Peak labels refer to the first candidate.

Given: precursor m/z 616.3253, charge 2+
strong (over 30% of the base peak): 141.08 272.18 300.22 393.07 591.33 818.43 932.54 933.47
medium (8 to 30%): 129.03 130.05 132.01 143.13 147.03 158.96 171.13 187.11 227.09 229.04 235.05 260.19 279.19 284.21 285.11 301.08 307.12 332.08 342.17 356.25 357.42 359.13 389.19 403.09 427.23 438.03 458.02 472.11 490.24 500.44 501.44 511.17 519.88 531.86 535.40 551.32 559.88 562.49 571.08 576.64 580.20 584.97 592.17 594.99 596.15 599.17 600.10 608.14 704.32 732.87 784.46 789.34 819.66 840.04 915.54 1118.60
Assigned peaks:
147.03	y1
332.08	y3
403.09	y4
490.24	y5
591.33	y6
704.32	y7
818.43	y8
932.54	y9
1118.60	y10
559.88	y10^2
300.22	b2
129.03	y1-H2O
511.17	b4-NH3
272.18	a2
158.96	W immonium
592.17	y6 13C
933.47	y9 13C
First choice: LWNNITSAGQK [0.99]
Chemical formula: C54H86N16O17
Monoisotopic mass: 1230.6357 Da
Precursor mass error: +0.3 ppm
Intensity explained: 43%
Bonds covered: 9 of 10
Protein match: cellulase (Ccel_2395, B8I5J2)
Protein positions: 140-150
Species: Ruminiclostridium cellulolyticum

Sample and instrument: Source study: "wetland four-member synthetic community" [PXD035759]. Recorded for this sample: organism: Ruminiclostridium cellulolyticum + Desulfovibrio vulgaris + Methanospirillum hungatei + Methanosaeta concilii; strain: H10 + Hildenborough + JF-1 + GP6; material: cells (quad-culture cell pellet); medium: modified VM medium with 10 g/L cellulose. The peptides result from digestion with trypsin. The fragmentation method was HCD, and the measurements were made on LTQ Orbitrap Elite. Low-resolution MS/MS; allow 0.5 m/z on fragment masses.